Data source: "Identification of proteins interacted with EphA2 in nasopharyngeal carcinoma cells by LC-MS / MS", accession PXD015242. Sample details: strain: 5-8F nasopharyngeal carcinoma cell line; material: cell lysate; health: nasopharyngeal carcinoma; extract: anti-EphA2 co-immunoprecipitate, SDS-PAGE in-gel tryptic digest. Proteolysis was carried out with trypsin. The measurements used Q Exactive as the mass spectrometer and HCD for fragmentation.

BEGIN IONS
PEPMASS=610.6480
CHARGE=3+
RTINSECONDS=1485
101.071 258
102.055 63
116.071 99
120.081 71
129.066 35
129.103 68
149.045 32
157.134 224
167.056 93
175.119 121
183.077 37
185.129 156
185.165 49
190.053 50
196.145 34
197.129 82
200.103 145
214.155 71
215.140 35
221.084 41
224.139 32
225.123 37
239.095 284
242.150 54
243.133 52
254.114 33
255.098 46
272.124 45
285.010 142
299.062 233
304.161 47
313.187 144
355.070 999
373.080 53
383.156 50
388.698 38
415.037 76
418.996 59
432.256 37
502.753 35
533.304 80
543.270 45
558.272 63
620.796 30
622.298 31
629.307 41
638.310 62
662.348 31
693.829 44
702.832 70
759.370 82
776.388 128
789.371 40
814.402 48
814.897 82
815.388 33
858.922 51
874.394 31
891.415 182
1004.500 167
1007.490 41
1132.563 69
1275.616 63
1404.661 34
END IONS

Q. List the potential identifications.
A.
* IAQLEE(me)QLDNETKER (prob. 0.90)

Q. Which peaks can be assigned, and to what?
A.
imm. Q 101.071
imm. E 102.055
a_2 157.134
y_1 175.119
b_2 185.129
y_2 304.161
b_3 313.187
y_6²⁺ 388.698
y_3 432.256
y_8²⁺ 502.753
y_4 533.304
y_9-NH3²⁺ 558.272
y_10-H2O²⁺ 629.307
y_10²⁺ 638.310
y_5 662.348
y_11-H2O²⁺ 693.829
y_11²⁺ 702.832
y_12²⁺ 759.370
y_6 776.388
y_13-H2O²⁺ 814.402
y_13-NH3²⁺ 814.897
y_14²⁺ 858.922
y_7-NH3 874.394
y_7 891.415
y_8 1004.500
y_9 1132.563
y_10 1275.616
y_11 1404.661